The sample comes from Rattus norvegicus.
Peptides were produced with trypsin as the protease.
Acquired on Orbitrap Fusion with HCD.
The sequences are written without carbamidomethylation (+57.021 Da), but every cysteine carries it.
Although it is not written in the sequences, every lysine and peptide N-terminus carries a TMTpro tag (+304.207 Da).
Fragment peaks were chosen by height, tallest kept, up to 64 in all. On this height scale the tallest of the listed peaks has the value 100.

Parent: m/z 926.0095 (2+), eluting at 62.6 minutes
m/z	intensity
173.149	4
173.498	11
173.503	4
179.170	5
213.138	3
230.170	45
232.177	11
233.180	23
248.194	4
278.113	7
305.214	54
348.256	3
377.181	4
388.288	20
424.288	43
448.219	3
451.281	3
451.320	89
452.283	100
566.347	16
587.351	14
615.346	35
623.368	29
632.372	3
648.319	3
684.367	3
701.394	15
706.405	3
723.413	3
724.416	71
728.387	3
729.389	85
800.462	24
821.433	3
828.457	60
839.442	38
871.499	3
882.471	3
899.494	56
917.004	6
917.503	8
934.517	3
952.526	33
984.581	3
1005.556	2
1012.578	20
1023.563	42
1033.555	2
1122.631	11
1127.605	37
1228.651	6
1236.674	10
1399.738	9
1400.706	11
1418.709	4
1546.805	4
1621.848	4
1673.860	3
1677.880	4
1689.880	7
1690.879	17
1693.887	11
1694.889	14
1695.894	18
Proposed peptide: FYNVALDTGDK 0.99
Modifications: only the fixed ones; Chemical formula: C72[13C]14H133N15[15N]4O25; Matched intensity: 80%; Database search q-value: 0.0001; Precursor neutral mass: 1850.004 Da; Residues whose order the peaks leave open: none
What each peak is:
| m/z | ion |
|---|---|
| 451.320 | y1 |
| 566.347 | y2 |
| 623.368 | y3 |
| 724.416 | y4 |
| 839.442 | y5 |
| 952.526 | y6 |
| 1023.563 | y7 |
| 1122.631 | y8 |
| 1236.674 | y9 |
| 1399.738 | y10 |
| 452.283 | b1 |
| 615.346 | b2 |
| 729.389 | b3 |
| 828.457 | b4 |
| 899.494 | b5 |
| 1012.578 | b6 |
| 1127.605 | b7 |
| 1228.651 | b8 |
| 1400.706 | b10 |
| 706.405 | y4-H2O |
| 821.433 | y5-H2O |
| 934.517 | y6-H2O |
| 1005.556 | y7-H2O |
| 882.471 | b5-NH3 |
| 424.288 | a1 |
| 587.351 | a2 |
| 701.394 | a3 |
| 800.462 | a4 |
| 871.499 | a5 |
| 984.581 | a6 |
| 917.004 | precursor-H2O 2+ |
| 917.503 | precursor-NH3 2+ |
| 278.113 | YN internal |
| 377.181 | YNV internal |
| 448.219 | YNVA internal |
| 305.214 | tag ion |